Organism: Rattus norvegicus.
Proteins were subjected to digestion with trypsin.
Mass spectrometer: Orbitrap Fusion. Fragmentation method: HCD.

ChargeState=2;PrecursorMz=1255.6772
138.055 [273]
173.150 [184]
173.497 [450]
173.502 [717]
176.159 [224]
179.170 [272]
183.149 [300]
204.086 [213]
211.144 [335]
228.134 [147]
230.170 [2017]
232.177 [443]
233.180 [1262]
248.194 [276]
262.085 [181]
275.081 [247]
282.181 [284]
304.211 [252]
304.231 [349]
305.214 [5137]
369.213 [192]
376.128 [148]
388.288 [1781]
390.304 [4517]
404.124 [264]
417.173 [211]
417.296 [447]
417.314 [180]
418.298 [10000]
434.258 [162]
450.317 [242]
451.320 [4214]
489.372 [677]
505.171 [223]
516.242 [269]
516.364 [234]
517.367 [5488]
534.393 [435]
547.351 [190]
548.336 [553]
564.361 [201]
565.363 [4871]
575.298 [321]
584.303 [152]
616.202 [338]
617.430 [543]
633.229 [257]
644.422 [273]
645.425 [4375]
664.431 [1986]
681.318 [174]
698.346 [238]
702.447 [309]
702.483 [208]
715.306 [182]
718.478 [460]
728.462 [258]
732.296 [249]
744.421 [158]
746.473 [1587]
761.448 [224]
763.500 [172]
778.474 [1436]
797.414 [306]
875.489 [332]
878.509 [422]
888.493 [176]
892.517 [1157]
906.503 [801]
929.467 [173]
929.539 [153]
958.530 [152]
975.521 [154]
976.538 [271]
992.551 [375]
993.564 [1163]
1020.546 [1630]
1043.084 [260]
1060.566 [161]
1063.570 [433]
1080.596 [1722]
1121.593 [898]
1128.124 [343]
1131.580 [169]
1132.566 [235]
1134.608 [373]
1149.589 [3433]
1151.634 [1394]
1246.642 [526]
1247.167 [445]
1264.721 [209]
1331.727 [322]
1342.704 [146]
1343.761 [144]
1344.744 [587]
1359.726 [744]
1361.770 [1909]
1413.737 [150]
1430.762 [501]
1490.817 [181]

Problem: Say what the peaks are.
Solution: 451.320 is y1, 565.363 is y2, 664.431 is y3, 778.474 is y4, 892.517 is y5, 993.564 is y6, 1080.596 is y7, 1151.634 is y8, 1264.721 is y9, 1361.770 is y10, 1490.817 is y11, 418.298 is b1, 517.367 is b2, 645.425 is b3, 746.473 is b4, 906.503 is b5, 1020.546 is b6, 1149.589 is b7, 1246.642 is b8, 1359.726 is b9, 1430.762 is b10, 547.351 is y2-H2O, 548.336 is y2-NH3, 761.448 is y4-NH3, 875.489 is y5-NH3, 976.538 is y6-NH3, 1063.570 is y7-NH3, 1134.608 is y8-NH3, 1343.761 is y10-H2O, 1344.744 is y10-NH3, 728.462 is b4-H2O, 888.493 is b5-H2O, 1131.580 is b7-H2O, 1132.566 is b7-NH3, 1342.704 is b9-NH3, 1413.737 is b10-NH3, 390.304 is a1, 489.372 is a2, 617.430 is a3, 718.478 is a4, 878.509 is a5, 992.551 is a6, 1121.593 is a7, 1331.727 is a9, 1247.167 is precursor-NH3 2+, 183.149 is int PL-CO, 211.144 is int PL, 228.134 is int VQ, 262.085 is int TC(cam), 275.081 is int C(cam)N, 282.181 is int PLA, 369.213 is int PLAS, 376.128 is int TC(cam)N, 404.124 is int C(cam)NE, 417.173 is int STNN, 505.171 is int TC(cam)NE, 584.303 is int PLASTN, 305.214 is intact tag

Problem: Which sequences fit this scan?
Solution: (tmtpro)-IVQTC(cam)NEPLASTNNVNK(tmtpro) 0.99

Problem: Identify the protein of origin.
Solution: Plexin-A4 (Plxna4, D3ZES7), residues 99 to 115.

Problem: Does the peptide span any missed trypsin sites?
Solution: Zero.